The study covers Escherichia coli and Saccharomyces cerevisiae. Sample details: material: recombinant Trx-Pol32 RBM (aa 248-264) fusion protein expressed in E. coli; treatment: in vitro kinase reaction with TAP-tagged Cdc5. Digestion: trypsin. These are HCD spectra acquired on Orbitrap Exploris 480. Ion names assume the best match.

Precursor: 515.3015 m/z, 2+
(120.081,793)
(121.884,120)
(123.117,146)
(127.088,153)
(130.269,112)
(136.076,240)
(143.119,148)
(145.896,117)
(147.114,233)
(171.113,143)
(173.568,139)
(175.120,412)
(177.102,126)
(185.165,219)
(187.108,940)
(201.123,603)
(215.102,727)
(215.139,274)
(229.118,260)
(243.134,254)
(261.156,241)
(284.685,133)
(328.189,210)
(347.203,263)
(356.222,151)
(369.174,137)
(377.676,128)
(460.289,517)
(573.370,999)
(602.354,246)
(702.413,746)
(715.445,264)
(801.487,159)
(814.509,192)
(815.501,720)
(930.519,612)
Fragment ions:
175.120,y1 +R
347.203,y3 +AT
460.289,y4 +L
573.370,y5 +L
702.413,y6 +E
815.501,y7 +I
930.519,y8 +D
215.102,b2 +VD
328.189,b3 +I
187.108,a2
201.123,internal-DI-CO
215.139,internal-IE-CO
229.118,internal-DI
243.134,internal-IE
Call: VDIELLATR
Confidence: secure
Elemental formula: C45H80N12O15
Bond coverage: 7 of 8
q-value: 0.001
Source protein: Fe(2+) transporter FeoB (feoB, Q8XED4)
Residues: 749-757
Organism: Escherichia coli
Order taken from the database: A7-T8